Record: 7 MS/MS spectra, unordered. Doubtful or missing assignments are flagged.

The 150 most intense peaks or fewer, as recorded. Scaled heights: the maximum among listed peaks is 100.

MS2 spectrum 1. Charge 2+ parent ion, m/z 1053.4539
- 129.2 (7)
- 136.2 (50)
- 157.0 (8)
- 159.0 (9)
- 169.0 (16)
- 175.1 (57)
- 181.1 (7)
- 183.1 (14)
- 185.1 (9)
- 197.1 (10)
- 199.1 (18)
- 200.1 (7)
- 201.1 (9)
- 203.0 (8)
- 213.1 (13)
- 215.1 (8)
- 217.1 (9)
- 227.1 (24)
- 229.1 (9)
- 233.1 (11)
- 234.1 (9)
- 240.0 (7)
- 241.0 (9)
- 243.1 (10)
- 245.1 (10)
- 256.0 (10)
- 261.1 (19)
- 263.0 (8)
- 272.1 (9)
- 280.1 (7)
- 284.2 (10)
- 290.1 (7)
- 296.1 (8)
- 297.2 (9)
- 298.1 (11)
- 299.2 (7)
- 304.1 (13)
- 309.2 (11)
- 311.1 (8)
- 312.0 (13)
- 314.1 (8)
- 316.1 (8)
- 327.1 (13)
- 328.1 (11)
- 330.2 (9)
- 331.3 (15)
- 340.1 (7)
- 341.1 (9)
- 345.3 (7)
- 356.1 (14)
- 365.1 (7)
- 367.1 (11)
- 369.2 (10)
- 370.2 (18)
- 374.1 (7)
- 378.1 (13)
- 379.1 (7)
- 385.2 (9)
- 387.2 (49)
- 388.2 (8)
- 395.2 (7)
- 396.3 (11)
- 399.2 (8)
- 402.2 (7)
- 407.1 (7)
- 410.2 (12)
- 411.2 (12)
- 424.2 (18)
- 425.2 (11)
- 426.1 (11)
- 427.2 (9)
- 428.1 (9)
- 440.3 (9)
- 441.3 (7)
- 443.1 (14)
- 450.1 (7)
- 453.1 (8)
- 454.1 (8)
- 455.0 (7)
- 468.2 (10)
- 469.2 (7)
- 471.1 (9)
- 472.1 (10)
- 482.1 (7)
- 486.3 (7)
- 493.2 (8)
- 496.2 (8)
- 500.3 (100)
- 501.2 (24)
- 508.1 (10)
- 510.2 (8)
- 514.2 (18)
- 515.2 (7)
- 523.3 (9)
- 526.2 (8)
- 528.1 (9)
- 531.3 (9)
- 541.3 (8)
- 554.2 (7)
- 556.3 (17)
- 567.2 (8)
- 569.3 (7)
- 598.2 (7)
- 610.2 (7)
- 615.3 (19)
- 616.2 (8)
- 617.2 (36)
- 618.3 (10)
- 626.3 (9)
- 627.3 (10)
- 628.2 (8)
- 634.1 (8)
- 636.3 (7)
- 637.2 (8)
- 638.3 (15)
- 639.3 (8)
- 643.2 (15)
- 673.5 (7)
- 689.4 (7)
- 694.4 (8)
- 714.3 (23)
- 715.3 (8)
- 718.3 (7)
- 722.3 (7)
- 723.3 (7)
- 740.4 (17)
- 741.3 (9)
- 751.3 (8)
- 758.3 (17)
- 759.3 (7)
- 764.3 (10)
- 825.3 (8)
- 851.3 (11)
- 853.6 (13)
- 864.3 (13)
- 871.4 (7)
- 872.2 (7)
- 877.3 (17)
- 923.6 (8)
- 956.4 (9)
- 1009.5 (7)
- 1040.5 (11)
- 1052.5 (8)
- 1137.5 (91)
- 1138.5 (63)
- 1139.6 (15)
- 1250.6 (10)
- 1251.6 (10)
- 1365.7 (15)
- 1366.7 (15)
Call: S(+79.97)DLSEEDLPYYVDLPDR
Probability: 85%
Other possibilities: SDLS(+79.97)EEDLPYYVDLPDR - 15%
Calculated monoisotopic mass: 2104.8878 Da
Explained intensity: 40%
Cleavages seen: 11 of 16
Organism: Mus musculus
Peak assignments, taking the likeliest candidate:
- 136.2: imm Y
- 157.0: y1-H2O
- 175.1: y1
- 185.1: b2-H3PO4
- 272.1: y2-H2O
- 290.1: y2
- 298.1: b3-H3PO4
- 369.2: y3-H2O
- 370.2: y3-NH3
- 378.1: b3-H2O
- 385.2: b4-H3PO4
- 387.2: y3
- 388.2: y3 M+1
- 500.3: y4
- 501.2: y4 M+1
- 514.2: b5-H3PO4
- 515.2: b5-H3PO4 M+1
- 569.3: y9(2+)
- 598.2: y5-NH3
- 615.3: y5
- 616.2: y5 M+1
- 643.2: b6-H3PO4
- 714.3: y6
- 715.3: y6 M+1
- 758.3: b7-H3PO4
- 759.3: b7-H3PO4 M+1
- 871.4: b8-H3PO4
- 877.3: y7
- 1040.5: y8
- 1137.5: y9
- 1138.5: y9 M+1
- 1250.6: y10
- 1251.6: y10 M+1
- 1365.7: y11
- 1366.7: y11 M+1

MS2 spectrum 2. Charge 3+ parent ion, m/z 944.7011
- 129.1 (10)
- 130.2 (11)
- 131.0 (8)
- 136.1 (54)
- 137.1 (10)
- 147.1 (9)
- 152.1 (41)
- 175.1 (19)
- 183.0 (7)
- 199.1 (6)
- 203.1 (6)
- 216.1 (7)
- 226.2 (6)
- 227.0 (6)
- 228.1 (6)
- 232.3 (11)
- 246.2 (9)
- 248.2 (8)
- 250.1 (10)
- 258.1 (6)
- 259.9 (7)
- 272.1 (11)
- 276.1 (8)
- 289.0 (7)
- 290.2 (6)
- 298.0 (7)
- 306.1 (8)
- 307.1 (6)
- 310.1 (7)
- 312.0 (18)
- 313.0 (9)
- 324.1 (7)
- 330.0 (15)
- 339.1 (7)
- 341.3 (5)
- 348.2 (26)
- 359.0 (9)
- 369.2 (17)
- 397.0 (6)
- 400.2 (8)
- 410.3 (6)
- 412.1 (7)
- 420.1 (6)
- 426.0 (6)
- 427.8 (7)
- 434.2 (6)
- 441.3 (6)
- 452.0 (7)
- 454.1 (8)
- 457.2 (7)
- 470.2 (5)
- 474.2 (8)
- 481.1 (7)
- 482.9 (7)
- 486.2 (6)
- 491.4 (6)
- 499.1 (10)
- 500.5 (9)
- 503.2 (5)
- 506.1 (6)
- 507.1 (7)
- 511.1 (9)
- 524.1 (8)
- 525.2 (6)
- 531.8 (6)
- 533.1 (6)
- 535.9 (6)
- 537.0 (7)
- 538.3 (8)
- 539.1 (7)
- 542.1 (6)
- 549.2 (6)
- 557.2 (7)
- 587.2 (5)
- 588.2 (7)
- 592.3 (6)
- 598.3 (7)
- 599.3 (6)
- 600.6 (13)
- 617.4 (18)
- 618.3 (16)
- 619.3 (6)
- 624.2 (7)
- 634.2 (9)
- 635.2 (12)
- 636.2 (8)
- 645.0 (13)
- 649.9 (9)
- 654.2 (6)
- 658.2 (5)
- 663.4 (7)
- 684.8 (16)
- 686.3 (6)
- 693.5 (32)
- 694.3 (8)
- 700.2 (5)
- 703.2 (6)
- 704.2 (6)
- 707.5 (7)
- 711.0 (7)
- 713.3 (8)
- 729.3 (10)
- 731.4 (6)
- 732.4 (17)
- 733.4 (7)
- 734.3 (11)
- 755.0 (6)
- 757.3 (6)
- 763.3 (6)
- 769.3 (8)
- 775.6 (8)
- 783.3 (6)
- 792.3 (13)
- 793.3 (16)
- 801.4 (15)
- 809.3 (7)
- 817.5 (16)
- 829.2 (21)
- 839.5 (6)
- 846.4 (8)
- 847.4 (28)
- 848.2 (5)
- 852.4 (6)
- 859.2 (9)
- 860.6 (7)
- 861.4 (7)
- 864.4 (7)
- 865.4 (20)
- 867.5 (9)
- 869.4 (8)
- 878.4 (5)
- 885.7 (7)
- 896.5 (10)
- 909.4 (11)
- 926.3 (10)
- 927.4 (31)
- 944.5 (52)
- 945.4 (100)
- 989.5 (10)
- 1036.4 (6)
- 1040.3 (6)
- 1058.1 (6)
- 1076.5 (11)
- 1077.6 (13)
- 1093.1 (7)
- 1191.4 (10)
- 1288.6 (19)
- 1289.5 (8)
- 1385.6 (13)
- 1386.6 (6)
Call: GTSDSSSGNVSEGDS(+79.97)PPDSQEDTFHGR
Probability: 70%
Other possibilities: GTSDSSSGNVS(+79.97)EGDSPPDSQEDTFHGR - 10%; GTSDS(+79.97)SSGNVSEGDSPPDSQEDTFHGR - 5%; GTSDSS(+79.97)SGNVSEGDSPPDSQEDTFHGR - 5%
Organism: Mus musculus
Peak assignments, taking the likeliest candidate:
- 175.1: y1
- 232.3: y2
- 246.2: b3
- 369.2: y3
- 617.4: y5
- 693.5: y12(2+)
- 732.4: y6
- 733.4: y6 M+1
- 793.3: b9
- 861.4: y7
- 927.4: y16(2+)
- 989.5: y8
- 1076.5: y9
- 1077.6: y19(2+)
- 1191.4: y10
- 1288.6: y11
- 1289.5: y11 M+1
- 1385.6: y12
- 1386.6: y12 M+1

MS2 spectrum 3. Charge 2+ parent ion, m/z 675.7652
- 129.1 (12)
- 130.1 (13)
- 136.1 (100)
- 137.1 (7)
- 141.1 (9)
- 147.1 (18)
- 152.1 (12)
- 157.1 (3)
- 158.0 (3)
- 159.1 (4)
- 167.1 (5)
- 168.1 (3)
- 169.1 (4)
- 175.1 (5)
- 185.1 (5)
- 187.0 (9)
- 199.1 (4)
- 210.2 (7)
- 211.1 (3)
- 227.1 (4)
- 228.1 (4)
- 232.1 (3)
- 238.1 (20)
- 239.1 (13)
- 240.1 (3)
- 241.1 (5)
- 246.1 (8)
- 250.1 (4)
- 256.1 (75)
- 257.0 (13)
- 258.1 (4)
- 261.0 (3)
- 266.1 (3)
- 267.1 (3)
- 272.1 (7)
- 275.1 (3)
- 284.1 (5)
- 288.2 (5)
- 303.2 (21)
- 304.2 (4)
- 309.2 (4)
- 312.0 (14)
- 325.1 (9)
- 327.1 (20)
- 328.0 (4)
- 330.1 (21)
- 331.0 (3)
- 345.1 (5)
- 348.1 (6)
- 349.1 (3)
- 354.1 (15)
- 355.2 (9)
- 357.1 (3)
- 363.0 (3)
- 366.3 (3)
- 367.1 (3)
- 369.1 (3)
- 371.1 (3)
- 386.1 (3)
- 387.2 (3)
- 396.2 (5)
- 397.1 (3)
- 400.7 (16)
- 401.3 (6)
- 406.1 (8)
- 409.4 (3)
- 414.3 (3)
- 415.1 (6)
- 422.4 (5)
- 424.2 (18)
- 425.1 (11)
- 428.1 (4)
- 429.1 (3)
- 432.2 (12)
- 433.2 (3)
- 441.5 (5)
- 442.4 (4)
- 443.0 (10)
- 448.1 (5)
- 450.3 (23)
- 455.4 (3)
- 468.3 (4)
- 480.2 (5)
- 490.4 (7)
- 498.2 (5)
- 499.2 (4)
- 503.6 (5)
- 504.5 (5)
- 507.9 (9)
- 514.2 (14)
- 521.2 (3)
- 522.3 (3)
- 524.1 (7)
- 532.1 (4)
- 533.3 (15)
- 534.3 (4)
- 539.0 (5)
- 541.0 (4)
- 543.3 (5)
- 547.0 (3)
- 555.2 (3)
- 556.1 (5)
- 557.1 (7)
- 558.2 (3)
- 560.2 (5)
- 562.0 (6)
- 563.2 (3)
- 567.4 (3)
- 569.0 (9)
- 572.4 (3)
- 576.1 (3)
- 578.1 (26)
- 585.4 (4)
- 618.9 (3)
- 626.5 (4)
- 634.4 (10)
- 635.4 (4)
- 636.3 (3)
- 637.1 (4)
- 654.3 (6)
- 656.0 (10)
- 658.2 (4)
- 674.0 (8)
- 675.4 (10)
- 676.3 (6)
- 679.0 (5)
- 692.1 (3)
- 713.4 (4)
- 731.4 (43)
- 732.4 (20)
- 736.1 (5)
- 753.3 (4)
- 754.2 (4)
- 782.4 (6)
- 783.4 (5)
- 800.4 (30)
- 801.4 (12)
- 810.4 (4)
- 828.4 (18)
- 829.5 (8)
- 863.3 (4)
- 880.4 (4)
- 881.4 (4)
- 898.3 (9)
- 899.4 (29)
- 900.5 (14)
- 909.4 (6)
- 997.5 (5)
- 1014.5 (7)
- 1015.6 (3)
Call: S(+79.97)ADVS(+79.97)PTTEGVK
Probability: 99%
Other possibilities: none
Calculated monoisotopic mass: 1349.5153 Da
Explained intensity: 35%
Cleavages seen: 10 of 11
Organism: Mus musculus
Peak assignments:
- 129.1: y1-H2O
- 130.1: y1-NH3
- 141.1: b2-H3PO4
- 147.1: y1
- 239.1: b2
- 246.1: y2
- 256.1: b3-H3PO4
- 303.2: y3
- 354.1: b3
- 400.7: y8-H3PO4(2+)
- 414.3: y4-H2O
- 432.2: y4
- 433.2: y4 M+1
- 507.9: y10-H3PO4(2+)
- 533.3: y5
- 534.3: y5 M+1
- 634.4: y6
- 635.4: y6 M+1
- 713.4: y7-H2O
- 731.4: y7
- 732.4: y7 M+1
- 800.4: y8-H3PO4
- 801.4: y8-H3PO4 M+1
- 880.4: y8-H2O
- 898.3: y8
- 899.4: y9-H3PO4
- 900.5: y9-H3PO4 M+1
- 997.5: y9
- 1014.5: y10-H3PO4
- 1015.6: y10-H3PO4 M+1

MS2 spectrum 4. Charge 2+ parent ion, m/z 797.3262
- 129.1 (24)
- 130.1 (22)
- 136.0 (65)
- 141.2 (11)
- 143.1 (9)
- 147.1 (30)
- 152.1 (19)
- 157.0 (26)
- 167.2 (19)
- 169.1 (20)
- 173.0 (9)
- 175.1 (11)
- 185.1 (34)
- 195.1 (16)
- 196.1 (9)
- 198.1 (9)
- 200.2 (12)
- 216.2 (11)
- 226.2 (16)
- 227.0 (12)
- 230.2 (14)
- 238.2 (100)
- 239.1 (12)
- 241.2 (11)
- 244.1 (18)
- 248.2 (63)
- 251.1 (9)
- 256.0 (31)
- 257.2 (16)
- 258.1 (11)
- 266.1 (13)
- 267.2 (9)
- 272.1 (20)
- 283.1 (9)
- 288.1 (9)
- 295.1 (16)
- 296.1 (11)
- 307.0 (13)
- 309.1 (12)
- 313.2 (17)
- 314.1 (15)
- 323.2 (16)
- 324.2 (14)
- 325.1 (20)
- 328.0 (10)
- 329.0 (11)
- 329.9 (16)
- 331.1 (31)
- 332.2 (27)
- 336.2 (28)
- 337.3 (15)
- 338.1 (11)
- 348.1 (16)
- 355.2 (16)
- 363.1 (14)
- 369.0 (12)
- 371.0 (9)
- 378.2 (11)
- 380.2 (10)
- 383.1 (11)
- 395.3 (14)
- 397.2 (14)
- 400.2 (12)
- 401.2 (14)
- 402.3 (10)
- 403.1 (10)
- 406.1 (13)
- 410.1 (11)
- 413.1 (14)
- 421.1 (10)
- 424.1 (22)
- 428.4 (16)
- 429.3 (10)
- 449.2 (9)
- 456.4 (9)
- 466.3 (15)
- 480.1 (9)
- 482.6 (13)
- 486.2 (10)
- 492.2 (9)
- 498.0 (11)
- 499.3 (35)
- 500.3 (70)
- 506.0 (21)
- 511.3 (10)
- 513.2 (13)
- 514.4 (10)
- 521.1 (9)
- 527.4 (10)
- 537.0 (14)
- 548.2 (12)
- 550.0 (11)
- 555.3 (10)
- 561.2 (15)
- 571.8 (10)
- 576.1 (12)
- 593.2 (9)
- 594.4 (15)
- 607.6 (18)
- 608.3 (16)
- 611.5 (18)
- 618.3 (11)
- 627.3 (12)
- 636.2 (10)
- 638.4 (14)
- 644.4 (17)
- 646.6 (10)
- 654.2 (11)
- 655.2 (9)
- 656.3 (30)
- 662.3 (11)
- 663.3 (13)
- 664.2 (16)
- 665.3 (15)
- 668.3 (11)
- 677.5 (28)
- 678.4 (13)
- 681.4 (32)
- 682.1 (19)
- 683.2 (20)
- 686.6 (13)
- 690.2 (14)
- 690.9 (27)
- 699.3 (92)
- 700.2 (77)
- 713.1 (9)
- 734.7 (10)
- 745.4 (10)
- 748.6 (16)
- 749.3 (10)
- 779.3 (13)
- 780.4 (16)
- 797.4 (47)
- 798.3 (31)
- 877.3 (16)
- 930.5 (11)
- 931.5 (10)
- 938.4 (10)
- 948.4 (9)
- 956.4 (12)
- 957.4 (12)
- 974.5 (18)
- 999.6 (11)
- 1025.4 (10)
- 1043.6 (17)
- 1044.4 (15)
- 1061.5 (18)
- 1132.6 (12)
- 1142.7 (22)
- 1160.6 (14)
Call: S(+79.97)PAVSPSKTS(+79.97)EDTK
Probability: 35%
Other possibilities: SPAVS(+79.97)PSKTS(+79.97)EDTK - 25%; S(+79.97)PAVSPSKT(+79.97)SEDTK - 20%; SPAVS(+79.97)PSKT(+79.97)SEDTK - 10%
Organism: Mus musculus
Peak assignments, taking the likeliest candidate:
- 147.1: y1
- 167.2: b2-H3PO4
- 238.2: b3-H3PO4
- 248.2: y2
- 336.2: b3
- 363.1: y3
- 492.2: y4
- 561.2: y5-H3PO4
- 608.3: b7-H3PO4
- 662.3: y6-H3PO4
- 974.5: y9-H3PO4
- 1061.5: y10-H3PO4
- 1160.6: y11-H3PO4

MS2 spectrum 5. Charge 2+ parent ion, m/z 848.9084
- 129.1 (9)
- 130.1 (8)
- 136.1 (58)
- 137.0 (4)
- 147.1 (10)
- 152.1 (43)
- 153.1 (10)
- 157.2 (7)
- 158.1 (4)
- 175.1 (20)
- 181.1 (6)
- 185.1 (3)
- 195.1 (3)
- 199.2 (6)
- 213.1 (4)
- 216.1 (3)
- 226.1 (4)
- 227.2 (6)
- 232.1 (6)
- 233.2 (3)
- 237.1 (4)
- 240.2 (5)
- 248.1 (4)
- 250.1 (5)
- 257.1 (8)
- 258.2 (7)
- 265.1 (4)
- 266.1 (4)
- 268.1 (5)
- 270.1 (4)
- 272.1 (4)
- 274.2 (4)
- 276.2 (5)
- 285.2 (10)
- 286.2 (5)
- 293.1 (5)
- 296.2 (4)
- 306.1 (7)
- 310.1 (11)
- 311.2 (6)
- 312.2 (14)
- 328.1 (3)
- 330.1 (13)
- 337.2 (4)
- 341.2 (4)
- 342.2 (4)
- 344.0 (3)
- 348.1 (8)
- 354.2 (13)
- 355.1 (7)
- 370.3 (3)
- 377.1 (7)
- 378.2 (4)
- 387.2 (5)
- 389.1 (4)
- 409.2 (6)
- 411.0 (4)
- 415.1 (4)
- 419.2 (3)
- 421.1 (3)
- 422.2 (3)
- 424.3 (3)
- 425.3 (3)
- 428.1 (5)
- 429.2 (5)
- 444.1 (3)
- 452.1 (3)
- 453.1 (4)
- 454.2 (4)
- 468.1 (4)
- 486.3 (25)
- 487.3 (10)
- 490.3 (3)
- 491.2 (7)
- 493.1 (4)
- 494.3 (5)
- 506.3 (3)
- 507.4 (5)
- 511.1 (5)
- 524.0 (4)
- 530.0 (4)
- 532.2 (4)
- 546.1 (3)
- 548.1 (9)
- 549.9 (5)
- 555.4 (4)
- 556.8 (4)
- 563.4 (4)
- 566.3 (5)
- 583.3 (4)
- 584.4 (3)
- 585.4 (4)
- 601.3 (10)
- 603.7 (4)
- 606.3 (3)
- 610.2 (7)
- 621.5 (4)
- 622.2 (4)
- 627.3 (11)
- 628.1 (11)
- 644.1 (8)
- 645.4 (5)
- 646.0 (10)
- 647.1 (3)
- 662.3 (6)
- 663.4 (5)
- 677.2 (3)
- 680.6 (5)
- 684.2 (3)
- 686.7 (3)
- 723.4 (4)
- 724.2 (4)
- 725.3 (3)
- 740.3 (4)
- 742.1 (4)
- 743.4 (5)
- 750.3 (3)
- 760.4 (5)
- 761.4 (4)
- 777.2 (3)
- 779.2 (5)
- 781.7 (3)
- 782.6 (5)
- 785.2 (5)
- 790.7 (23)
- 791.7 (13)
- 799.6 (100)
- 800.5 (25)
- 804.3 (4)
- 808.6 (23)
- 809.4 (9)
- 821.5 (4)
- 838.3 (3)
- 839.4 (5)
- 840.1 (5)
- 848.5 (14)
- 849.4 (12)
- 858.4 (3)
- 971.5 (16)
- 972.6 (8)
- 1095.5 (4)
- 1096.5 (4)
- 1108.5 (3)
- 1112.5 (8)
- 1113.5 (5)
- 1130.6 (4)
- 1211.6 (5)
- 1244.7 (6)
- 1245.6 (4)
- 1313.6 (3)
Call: unknown

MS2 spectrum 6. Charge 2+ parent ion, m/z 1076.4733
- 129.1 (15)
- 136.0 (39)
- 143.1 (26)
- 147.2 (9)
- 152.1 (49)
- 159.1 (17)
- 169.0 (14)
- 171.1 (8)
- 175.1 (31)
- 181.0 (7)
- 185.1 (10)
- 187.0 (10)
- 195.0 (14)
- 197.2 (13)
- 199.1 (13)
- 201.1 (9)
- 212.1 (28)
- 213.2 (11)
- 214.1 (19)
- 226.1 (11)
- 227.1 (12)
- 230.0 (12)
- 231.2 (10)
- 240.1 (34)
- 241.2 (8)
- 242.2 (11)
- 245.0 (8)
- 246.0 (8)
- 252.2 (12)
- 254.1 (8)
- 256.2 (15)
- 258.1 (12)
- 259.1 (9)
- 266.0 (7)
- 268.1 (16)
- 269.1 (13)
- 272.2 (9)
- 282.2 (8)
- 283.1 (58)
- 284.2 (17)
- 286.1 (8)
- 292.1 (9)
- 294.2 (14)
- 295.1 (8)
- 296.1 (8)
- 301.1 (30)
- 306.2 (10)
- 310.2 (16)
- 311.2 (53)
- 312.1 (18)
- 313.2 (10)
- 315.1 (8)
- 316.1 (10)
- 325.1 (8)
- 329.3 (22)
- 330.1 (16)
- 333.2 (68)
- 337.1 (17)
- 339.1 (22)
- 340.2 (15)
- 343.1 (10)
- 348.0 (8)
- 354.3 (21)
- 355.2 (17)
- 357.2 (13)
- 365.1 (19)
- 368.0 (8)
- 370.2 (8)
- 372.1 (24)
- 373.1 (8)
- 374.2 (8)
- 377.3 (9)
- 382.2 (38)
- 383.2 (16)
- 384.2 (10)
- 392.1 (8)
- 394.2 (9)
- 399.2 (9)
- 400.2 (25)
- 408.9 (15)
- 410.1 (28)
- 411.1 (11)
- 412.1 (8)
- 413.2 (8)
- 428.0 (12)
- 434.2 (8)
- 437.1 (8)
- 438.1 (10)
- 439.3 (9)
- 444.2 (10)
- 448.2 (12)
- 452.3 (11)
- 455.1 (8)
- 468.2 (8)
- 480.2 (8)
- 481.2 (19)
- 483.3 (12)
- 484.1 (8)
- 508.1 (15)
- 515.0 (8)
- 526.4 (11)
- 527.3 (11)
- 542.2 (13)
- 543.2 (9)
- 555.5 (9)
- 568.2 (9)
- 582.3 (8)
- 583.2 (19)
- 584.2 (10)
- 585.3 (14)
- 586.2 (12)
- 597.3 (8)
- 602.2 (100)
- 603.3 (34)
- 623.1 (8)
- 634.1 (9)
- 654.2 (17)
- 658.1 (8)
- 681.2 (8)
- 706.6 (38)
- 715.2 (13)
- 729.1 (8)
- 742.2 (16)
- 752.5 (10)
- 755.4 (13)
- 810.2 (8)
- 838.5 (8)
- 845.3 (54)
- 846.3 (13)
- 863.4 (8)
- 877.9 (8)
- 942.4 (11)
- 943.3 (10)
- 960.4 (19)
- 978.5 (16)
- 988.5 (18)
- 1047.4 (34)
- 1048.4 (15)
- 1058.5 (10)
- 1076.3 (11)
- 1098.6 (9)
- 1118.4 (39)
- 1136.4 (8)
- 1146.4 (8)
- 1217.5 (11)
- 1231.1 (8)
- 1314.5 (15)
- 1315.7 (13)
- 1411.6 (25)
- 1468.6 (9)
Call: AAASVVSGPPVASDCAS(+79.97)PGDSAR
Probability: 99%
Other possibilities: none
Calculated monoisotopic mass: 2150.9304 Da
Explained intensity: 34%
Cleavages seen: 11 of 22
Organism: Mus musculus
Peak assignments:
- 143.1: b2
- 175.1: y1
- 214.1: b3
- 283.1: b4-H2O
- 301.1: b4
- 316.1: y3-NH3
- 333.2: y3
- 382.2: b5-H2O
- 400.2: b5
- 448.2: y4
- 481.2: b6-H2O
- 602.2: y6
- 603.3: y6 M+1
- 706.6: y14(2+) or y15-H3PO4(2+)
- 755.4: y15(2+)
- 845.3: y9-H3PO4
- 846.3: y9-H3PO4 M+1
- 943.3: y9
- 960.4: y10-H3PO4
- 1047.4: y11-H3PO4
- 1048.4: y11-H3PO4 M+1
- 1058.5: y10
- 1118.4: y12-H3PO4
- 1217.5: y13-H3PO4
- 1314.5: y14-H3PO4
- 1315.7: y14-H3PO4 M+1
- 1411.6: y15-H3PO4
- 1468.6: y16-H3PO4

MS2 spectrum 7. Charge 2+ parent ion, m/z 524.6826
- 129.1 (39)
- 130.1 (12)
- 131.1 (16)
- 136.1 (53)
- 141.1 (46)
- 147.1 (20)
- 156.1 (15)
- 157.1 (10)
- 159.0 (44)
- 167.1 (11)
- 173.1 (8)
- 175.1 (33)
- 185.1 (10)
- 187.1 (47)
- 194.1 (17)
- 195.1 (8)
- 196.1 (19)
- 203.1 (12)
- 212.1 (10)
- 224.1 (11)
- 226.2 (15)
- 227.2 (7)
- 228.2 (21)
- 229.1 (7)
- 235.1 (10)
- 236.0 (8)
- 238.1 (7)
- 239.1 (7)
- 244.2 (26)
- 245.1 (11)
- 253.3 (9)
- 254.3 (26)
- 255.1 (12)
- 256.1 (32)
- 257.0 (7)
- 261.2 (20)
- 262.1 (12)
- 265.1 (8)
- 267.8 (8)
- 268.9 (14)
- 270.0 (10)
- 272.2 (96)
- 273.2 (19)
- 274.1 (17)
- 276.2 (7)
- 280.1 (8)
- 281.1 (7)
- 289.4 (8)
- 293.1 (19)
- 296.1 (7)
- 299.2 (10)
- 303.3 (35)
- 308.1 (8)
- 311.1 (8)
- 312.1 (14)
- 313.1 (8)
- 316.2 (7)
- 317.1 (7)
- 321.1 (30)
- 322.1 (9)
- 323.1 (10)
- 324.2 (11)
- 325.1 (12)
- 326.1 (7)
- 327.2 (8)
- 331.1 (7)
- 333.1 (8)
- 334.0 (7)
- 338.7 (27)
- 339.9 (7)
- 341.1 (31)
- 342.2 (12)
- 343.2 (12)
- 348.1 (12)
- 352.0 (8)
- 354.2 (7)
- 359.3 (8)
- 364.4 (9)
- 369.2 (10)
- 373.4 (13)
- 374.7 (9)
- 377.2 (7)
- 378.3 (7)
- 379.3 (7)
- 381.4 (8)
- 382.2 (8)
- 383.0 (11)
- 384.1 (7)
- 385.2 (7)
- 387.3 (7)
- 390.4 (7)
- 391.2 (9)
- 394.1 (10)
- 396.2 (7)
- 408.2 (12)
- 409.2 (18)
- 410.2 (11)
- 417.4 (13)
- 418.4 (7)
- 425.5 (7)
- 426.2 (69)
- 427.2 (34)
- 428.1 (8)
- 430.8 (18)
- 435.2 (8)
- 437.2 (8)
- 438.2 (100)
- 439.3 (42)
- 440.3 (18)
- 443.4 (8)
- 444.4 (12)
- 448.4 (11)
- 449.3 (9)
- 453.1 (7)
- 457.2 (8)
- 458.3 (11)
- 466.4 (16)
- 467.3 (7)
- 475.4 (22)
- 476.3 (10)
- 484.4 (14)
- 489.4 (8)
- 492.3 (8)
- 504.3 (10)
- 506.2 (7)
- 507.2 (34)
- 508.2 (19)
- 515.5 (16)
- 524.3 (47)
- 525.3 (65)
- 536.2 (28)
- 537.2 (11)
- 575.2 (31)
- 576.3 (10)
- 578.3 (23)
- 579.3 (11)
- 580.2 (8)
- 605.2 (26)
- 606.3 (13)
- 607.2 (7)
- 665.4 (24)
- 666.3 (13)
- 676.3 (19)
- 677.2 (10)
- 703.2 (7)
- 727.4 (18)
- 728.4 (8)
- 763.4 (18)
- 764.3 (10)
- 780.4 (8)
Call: unidentified

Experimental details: The sample was prepared from Mus musculus. The peptides were measured on Orbitrap Fusion Lumos. Fragment tolerance: 0.5 m/z.